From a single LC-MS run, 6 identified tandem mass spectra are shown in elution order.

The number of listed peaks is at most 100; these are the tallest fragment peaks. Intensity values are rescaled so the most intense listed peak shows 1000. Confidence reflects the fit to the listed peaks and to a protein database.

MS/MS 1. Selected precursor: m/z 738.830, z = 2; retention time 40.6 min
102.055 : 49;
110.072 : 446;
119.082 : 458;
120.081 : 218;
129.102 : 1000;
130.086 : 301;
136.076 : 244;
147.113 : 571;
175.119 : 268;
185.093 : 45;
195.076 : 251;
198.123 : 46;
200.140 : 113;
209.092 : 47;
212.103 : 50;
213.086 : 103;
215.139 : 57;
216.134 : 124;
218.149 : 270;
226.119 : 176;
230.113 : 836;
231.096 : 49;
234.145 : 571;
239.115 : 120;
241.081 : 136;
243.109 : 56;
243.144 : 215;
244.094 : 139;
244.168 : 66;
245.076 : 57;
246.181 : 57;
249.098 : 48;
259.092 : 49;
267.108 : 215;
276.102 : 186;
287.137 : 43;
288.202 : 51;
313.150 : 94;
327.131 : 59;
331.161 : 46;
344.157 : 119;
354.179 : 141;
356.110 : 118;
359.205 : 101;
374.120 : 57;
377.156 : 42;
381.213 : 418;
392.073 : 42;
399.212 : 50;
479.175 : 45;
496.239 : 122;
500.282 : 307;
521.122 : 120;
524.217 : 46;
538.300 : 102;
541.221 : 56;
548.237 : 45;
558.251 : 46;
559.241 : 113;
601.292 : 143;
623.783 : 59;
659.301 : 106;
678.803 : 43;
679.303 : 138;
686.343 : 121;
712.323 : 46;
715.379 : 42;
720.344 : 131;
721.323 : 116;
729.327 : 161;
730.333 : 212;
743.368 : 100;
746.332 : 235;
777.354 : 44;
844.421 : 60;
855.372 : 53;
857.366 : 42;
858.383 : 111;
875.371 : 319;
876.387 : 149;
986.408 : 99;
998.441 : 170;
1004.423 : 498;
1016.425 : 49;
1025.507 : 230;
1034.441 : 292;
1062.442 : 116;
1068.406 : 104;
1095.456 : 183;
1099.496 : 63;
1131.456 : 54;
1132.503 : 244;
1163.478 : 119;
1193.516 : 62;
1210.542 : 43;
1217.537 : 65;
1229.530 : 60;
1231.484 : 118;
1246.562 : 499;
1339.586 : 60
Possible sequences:
1) TQNKEESYDFSK via the M+1 peak | 0.90
Modifications: none
Cleavages seen: 10 of 11
Fragment ions: 129.102 y1-H2O; 230.113 b2; 147.113 y1; 234.145 y2; 1246.562 y10; 1004.423 y8; 381.213 y3; 875.371 y7; 130.086 y1-NH3; 1132.503 y9; 136.076 imm. Y; 746.332 y6; 120.081 imm. F; 243.144 internal NK; 730.333 b6; 1095.456 b9; 729.327 precursor-H2O++; 601.292 b5; 679.303 y11-NH3++; 241.081 internal EE-H2O; 216.134 y2-H2O; 496.239 y4; 344.157 b3; 659.301 y5; 213.086 b2-NH3; 986.408 y8-H2O; 1229.530 y10-NH3; 327.131 b3-NH3; 623.783 y10++; 243.109 internal QN; 212.103 b2-H2O; 102.055 imm. E; 231.096 internal EE-CO; 259.092 internal EE; 558.251 y9-NH3++; 712.323 b6-H2O; 548.237 b9++; 678.803 y11-H2O++; 857.366 y7-H2O

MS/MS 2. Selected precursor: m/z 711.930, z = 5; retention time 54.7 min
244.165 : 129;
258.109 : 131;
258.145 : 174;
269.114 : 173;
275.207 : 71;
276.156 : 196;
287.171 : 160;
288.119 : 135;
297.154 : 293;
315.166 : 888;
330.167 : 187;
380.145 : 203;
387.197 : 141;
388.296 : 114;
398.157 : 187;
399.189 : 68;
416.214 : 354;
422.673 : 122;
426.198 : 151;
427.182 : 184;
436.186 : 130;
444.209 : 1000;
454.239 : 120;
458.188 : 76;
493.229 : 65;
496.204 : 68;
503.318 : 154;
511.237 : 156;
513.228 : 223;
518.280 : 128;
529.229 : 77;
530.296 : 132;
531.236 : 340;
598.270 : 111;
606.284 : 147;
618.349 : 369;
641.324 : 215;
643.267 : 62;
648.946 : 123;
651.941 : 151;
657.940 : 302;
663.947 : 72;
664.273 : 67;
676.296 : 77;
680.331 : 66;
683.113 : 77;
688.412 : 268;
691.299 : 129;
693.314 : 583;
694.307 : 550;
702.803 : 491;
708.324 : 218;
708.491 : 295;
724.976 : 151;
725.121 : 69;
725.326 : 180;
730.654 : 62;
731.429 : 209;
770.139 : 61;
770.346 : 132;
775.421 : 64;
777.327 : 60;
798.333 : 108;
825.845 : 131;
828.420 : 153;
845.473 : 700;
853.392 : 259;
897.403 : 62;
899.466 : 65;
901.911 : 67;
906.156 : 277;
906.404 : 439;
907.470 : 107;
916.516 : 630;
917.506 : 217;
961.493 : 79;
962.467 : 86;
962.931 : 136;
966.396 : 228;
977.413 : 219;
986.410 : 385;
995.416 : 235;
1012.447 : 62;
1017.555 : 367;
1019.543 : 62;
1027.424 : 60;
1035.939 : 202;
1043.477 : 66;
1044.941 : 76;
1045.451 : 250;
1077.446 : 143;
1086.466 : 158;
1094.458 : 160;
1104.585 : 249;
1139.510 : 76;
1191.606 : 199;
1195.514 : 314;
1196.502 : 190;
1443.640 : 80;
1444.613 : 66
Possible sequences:
1) EQHQHSDLDSNQTHSSGTVTSSSSTANIDDLKK via the M+1 peak | 0.85
2) something else | 0.15
Modifications: none
Cleavages seen: 15 of 32
Fragment ions: 845.473 y7; 916.516 y8; 986.410 b18-H2O++; 618.349 y5; 1017.555 y9; 1045.451 b19++ iso1; 1104.585 y10; 995.416 b18++; 708.324 precursor-NH3^5; 731.429 y6; 1035.939 b19-H2O++; 1191.606 y11; 258.145 internal GTV; 1086.466 b20-H2O++; 503.318 y4; 288.119 b7+++; 258.109 b2; 422.673 b7-H2O++; 388.296 y3; 458.188 internal NIDD; 1044.941 b19++; 663.947 b18+++; 275.207 y2; 730.654 b20+++

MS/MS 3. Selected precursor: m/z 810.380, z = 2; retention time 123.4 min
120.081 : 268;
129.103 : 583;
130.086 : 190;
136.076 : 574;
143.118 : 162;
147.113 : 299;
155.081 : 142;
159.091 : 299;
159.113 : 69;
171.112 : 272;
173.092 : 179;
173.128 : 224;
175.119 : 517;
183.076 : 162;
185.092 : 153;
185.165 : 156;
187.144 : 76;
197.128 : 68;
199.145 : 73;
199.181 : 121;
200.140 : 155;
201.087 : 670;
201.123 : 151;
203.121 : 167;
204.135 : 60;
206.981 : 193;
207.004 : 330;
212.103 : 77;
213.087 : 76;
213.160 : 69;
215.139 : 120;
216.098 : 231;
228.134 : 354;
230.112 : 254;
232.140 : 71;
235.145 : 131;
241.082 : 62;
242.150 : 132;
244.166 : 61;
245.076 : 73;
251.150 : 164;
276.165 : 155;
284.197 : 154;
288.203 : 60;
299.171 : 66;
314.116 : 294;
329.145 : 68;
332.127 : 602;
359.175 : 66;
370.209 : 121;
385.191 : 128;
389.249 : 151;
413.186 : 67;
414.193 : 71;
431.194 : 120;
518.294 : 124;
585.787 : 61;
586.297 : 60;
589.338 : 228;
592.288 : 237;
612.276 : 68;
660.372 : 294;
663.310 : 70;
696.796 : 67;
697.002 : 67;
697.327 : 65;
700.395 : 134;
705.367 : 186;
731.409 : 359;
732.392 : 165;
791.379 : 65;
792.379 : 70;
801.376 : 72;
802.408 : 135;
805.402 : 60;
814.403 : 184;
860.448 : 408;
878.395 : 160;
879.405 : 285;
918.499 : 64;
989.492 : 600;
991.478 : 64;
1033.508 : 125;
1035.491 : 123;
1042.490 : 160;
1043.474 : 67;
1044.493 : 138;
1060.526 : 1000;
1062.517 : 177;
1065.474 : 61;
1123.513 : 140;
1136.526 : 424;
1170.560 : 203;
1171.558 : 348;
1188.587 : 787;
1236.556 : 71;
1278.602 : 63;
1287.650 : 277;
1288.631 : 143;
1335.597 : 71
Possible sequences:
1) EAMVQAEEAAAEITR via the M+1 peak | 0.90
Modifications: none
Cleavages seen: 13 of 14
Fragment ions: 1060.526 y10; 1188.587 y11; 201.087 b2; 332.127 b3; 989.492 y9; 175.119 y1; 860.448 y8; 731.409 y7; 228.134 internal VQ; 1171.558 y11-NH3; 660.372 y6; 314.116 b3-H2O; 1287.650 y12; 589.338 y5; 1170.560 y11-H2O; 173.092 a2; 183.076 b2-H2O; 200.140 internal VQ-CO; 276.165 y2; 389.249 y3; 518.294 y4; 431.194 b4; 215.139 internal IT; 187.144 internal IT-CO; 801.376 precursor-NH3++; 612.276 b6-H2O; 329.145 internal QAE; 197.128 internal IT-H2O; 413.186 b4-H2O; 299.171 internal VQA; 359.175 internal MVQ; 585.787 y11-H2O++

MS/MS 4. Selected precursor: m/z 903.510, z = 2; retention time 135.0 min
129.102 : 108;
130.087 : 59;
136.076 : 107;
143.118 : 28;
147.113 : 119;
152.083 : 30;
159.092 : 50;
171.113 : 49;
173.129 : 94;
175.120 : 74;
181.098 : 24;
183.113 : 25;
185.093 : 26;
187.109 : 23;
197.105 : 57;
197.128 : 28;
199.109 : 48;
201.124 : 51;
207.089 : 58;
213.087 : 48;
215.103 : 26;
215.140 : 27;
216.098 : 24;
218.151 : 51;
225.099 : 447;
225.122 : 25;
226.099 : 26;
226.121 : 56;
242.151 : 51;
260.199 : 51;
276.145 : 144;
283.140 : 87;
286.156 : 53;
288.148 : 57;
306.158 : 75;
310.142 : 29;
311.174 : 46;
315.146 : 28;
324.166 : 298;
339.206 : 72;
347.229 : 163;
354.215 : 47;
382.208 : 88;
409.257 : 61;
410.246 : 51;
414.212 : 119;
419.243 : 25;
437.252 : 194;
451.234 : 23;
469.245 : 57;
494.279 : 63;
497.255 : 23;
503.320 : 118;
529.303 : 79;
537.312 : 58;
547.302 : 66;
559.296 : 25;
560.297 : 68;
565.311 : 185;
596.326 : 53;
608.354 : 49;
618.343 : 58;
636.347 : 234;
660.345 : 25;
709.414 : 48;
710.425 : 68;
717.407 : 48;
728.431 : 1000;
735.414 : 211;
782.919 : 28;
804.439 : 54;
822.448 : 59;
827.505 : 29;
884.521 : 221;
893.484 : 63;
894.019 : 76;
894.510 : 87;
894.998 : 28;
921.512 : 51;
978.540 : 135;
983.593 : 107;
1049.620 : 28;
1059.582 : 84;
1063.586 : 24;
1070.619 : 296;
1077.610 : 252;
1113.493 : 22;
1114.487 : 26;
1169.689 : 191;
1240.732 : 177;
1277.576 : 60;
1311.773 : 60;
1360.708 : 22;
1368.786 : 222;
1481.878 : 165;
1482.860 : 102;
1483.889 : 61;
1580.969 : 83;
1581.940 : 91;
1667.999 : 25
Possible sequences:
1) HSVLGAAVSVGVPQGVSLK via the M+1 peak | 0.90
Modifications: none
Cleavages seen: 15 of 18
Fragment ions: 728.431 y7; 225.099 b2; 324.166 b3; 1070.619 y11; 1077.610 b12; 636.347 b7; 1368.786 y15; 884.521 y9; 735.414 b8; 437.252 b4; 1169.689 y12; 565.311 b6; 1240.732 y13; 1481.878 y16; 347.229 y3; 978.540 b11; 147.113 y1; 503.320 y5; 129.102 y1-H2O; 983.593 y10; 173.129 internal SL-CO; 382.208 internal GVPQ; 283.140 internal PQG; 894.510 precursor-NH3++; 1059.582 b12-H2O; 894.019 precursor-H2O++; 306.158 b3-H2O; 710.425 y7-H2O; 547.302 b6-H2O; 494.279 b5; 409.257 a4; 1311.773 y14; 822.448 b9; 130.087 y1-NH3; 207.089 b2-H2O; 618.343 b7-H2O; 537.312 a6; 197.105 a2; 226.121 internal PQ; 804.439 b9-H2O; 921.512 b10; 201.124 internal SL; 260.199 y2; 242.151 internal LGA; 608.354 a7; 171.113 internal LG; 717.407 b8-H2O; 827.505 y8; 197.128 internal VP; 143.118 internal LG-CO; 1049.620 a12; 419.243 b4-H2O; 183.113 internal SL-H2O; 187.109 internal SV

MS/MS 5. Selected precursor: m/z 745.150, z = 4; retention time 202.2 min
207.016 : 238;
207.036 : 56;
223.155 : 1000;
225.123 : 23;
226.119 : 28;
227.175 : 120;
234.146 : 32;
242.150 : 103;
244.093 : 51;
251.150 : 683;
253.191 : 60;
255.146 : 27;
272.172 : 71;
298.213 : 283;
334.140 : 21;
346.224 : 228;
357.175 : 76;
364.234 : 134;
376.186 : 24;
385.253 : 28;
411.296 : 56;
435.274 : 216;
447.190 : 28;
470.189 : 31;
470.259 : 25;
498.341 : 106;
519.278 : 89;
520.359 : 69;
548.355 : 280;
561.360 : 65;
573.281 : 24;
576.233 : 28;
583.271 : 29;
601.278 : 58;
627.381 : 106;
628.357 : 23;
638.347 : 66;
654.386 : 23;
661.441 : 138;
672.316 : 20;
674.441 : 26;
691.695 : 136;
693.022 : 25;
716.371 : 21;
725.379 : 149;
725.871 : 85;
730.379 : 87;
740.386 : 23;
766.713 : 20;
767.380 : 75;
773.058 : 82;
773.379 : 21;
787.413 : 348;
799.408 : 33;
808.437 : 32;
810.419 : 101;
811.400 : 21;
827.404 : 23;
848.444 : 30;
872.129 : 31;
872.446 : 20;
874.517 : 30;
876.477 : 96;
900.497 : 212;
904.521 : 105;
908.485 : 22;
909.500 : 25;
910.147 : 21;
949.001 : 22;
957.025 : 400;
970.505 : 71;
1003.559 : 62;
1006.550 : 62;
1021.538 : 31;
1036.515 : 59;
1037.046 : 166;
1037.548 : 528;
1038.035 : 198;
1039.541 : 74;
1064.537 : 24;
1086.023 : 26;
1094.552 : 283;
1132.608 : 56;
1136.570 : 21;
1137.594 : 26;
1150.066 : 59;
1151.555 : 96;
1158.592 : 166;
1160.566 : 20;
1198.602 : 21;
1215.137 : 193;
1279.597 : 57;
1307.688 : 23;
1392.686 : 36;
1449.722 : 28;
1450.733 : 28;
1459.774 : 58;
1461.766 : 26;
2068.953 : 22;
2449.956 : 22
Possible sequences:
1) HILAILQDC[Carbamidomethyl]PSLRPPIDHLC[Carbamidomethyl]ELLPR via the M+1 peak | 0.90
Modifications: carbamidomethylation on C9 and carbamidomethylation on C20
Cleavages seen: 18 of 24
Fragment ions: 223.155 a2; 251.150 b2; 1037.548 y8; 957.025 y16++; 787.413 y6; 298.213 internal ILA; 1094.552 y18++; 548.355 b5; 346.224 b3-H2O; 435.274 b4; 900.497 y7; 1215.137 y20++; 1158.592 y19++; 1037.046 y17++; 661.441 b6; 691.695 y17+++; 364.234 b3; 227.175 internal IL; 498.341 y4; 627.381 y5; 904.521 b8; 242.150 internal LQ; 810.419 y20+++; 519.278 y8++; 730.379 y12++; 357.175 internal LQD; 272.172 y2; 520.359 a5; 638.347 y16+++; 1150.066 y19-NH3++; 1459.774 y12; 411.296 internal ILAI; 244.093 internal QD; 808.437 y13++; 385.253 y3; 255.146 y2-NH3; 1086.023 y18-NH3++; 470.259 internal ILQD; 909.500 y23+++; 1064.537 b9; 740.386 precursor-H2O++++; 908.485 y15++

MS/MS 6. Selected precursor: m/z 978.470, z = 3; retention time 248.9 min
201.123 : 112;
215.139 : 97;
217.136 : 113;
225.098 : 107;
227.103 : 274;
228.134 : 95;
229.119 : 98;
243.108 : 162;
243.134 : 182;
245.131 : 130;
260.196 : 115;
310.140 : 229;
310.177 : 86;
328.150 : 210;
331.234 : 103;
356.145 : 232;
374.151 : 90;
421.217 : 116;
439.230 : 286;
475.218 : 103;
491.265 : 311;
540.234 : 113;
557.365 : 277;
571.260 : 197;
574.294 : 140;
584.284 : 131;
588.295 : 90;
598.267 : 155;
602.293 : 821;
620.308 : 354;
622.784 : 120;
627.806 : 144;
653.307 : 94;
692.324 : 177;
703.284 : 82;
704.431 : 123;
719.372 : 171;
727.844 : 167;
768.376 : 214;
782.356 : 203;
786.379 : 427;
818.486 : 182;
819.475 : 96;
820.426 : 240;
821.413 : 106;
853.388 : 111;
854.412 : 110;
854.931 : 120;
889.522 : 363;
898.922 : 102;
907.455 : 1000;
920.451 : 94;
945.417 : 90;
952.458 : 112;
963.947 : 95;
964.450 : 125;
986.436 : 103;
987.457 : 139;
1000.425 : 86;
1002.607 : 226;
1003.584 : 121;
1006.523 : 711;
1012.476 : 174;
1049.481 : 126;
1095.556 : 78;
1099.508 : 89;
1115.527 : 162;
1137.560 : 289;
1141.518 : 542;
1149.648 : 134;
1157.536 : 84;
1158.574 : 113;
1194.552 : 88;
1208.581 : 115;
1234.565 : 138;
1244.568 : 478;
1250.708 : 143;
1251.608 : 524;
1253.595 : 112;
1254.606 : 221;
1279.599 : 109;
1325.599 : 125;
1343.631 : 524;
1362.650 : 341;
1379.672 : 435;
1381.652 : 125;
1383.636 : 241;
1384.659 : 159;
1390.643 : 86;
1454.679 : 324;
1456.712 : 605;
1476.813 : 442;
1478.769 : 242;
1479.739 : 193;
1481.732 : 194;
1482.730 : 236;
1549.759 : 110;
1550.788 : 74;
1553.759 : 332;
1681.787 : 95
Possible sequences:
1) HSTIYPSPEELEAVQNMVSTVEC[Carbamidomethyl]ALK via the M+1 peak | 0.90
Modifications: carbamidomethylation on C23
Cleavages seen: 20 of 25
Fragment ions: 907.455 y8; 602.293 b5; 1006.523 y9; 1141.518 b10; 1251.608 y11; 1379.672 y12; 786.379 b7; 620.308 y5; 1362.650 y12-NH3; 1553.759 b14; 1454.679 b13; 491.265 y4; 1137.560 y10; 439.230 b4; 227.103 internal PE; 1383.636 b12; 820.426 y7; 356.145 internal PEE; 1254.606 b11; 768.376 b7-H2O; 571.260 b10++; 243.134 internal EL; 692.324 b12++; 1012.476 b9; 719.372 y6; 727.844 b13++; 243.108 internal QN; 1384.659 b25-H2O++; 627.806 b11++; 574.294 a5; 584.284 b5-H2O; 964.450 b17++ iso1; 421.217 b4-H2O; 260.196 y2; 540.234 internal PSPEE; 201.123 internal TV; 952.458 y17-NH3++; 1549.759 y14; 225.098 b2; 331.234 y3; 229.119 internal VE; 215.139 internal TI; 1681.787 b15; 228.134 internal VQ; 963.947 b17++; 374.151 internal QNM; 1157.536 y21-NH3++

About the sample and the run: Sample origin: Homo sapiens. Sample conditions: strain: OVISE; material: cultured cells; genotype: ARID1A mutant with tet-inducible wild-type ARID1A; treatment: doxycycline (ARID1A induction); dose: 1 µg/ml; time: 96 h; medium: RPMI 1640 with 10% fetal calf serum. Protein cleavage by trypsin. Fragmented by HCD.